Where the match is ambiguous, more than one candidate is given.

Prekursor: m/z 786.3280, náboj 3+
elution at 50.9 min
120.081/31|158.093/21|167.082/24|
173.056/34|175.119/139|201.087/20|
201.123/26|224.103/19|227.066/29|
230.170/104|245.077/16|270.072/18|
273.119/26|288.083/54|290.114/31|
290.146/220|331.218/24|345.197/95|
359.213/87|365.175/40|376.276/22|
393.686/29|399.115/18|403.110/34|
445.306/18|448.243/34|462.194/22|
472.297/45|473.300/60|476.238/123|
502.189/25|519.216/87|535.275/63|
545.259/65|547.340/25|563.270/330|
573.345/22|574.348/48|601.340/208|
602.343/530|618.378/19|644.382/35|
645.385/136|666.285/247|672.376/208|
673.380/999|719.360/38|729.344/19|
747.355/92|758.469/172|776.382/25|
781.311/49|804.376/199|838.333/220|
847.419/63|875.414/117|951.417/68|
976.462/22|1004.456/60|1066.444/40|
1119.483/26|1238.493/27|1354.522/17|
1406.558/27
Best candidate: [+229.1629]-DMSPSGAEDGDDLGDFGGDDR - 99%
Chemical formula: C91[13C]4H142N25[15N]O42S
Calculated mass: 2355.9600 Da
Intensity explained: 50%
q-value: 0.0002
Protein match: Stretchin-Mlck, isoform R (Strn-Mlck, A1ZA73)
Location: 190-210
Measured neutral mass: 2355.962 Da
Stretches of unproven order: P4-S5, G10-D11, G18-D19
Peak annotations:
120.081/31 imm F|158.093/21 y1-17|167.082/24 unassigned|
173.056/34 internal-DG|175.119/139 y1|201.087/20 internal-AE|
201.123/26 unassigned|224.103/19 unassigned|227.066/29 internal-ED-18|
230.170/104 whole tag|245.077/16 internal-ED|270.072/18 unassigned|
273.119/26 y2-17|288.083/54 internal-DGD|290.114/31 unassigned|
290.146/220 y2|331.218/24 unassigned|345.197/95 b1|
359.213/87 unassigned|365.175/40 unassigned|376.276/22 unassigned|
393.686/29 unassigned|399.115/18 unassigned|403.110/34 internal-DGDD|
445.306/18 unassigned|448.243/34 a2|462.194/22 y4|
472.297/45 unassigned|473.300/60 unassigned|476.238/123 b2|
502.189/25 y5-17|519.216/87 y5|535.275/63 a3|
545.259/65 b3-18|547.340/25 unassigned|563.270/330 b3|
573.345/22 unassigned|574.348/48 unassigned|601.340/208 unassigned|
602.343/530 unassigned|618.378/19 unassigned|644.382/35 unassigned|
645.385/136 unassigned|666.285/247 y6|672.376/208 unassigned|
673.380/999 unassigned|719.360/38 a5|729.344/19 b5-18|
747.355/92 b5|758.469/172 unassigned|776.382/25 a6|
781.311/49 y7|804.376/199 b6|838.333/220 y8|
847.419/63 a7|875.414/117 b7|951.417/68 y9|
976.462/22 a8|1004.456/60 b8|1066.444/40 y10|
1119.483/26 b9|1238.493/27 y12|1354.522/17 unassigned|
1406.558/27 b12

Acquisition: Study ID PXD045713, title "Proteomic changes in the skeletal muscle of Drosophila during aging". Taxon: Drosophila melanogaster. Sample details: run type: fraction series; strain: w1118; material: thorax (skeletal muscle), male; mixed conditions: age 1 week and 8 weeks; fraction: 14. Protease used: trypsin. Acquired on Orbitrap Fusion with HCD.